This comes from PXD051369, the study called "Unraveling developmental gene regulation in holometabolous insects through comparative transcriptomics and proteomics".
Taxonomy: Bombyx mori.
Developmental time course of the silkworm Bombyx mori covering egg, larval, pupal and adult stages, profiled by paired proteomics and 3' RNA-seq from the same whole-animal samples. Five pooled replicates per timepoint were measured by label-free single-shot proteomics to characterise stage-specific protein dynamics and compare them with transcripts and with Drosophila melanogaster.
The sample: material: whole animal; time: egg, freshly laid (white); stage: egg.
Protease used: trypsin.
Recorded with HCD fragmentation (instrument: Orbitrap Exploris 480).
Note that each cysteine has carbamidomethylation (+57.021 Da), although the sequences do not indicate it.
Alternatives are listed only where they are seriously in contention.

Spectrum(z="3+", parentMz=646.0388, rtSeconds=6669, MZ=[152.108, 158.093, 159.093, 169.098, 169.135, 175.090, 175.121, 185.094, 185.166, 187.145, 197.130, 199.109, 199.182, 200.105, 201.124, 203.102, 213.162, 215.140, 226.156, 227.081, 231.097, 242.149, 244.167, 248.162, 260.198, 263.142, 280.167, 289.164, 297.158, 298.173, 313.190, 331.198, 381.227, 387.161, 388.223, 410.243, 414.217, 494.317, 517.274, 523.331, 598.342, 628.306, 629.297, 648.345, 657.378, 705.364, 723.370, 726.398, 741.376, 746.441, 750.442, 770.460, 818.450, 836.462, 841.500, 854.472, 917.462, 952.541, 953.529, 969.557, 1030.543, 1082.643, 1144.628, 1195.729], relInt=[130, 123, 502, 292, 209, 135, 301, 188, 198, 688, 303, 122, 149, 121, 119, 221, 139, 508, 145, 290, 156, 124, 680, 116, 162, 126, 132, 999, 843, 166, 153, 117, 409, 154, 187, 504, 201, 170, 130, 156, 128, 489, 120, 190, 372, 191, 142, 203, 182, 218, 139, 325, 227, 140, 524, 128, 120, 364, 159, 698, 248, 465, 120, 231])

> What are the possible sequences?
LTTEPAQLIQALYLHPK
Certainty: near certain, 99%

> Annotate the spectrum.
244.167 (y2), 381.227 (y3), 494.317 (y4), 657.378 (y5), 770.460 (y6), 841.500 (y7), 969.557 (y8), 1082.643 (y9), 1195.729 (y10), 746.441 (y13²⁺), 215.140 (b2), 741.376 (b7), 854.472 (b8), 226.156 (y2-H2O), 197.130 (b2-H2O), 723.370 (b7-H2O), 836.462 (b8-H2O), 187.145 (a2), 169.098 (PA internal), 185.094 (TT-H2O internal), 200.105 (AQ internal), 203.102 (TT internal), 231.097 (TE internal), 242.149 (QL internal), 297.158 (PAQ internal), 313.190 (AQL internal), 410.243 (PAQL internal), 414.217 (YLH internal), 523.331 (PAQLI internal)

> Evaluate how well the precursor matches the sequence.
With a calculated m/z of 646.0349, the error comes to +6.0 ppm.

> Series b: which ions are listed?
b2, b7 and b8.

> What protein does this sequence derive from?
RZZ complex subunit KNTC1/ROD C-terminal domain-containing protein (A0A8R1WNZ9), residues 1469 to 1485.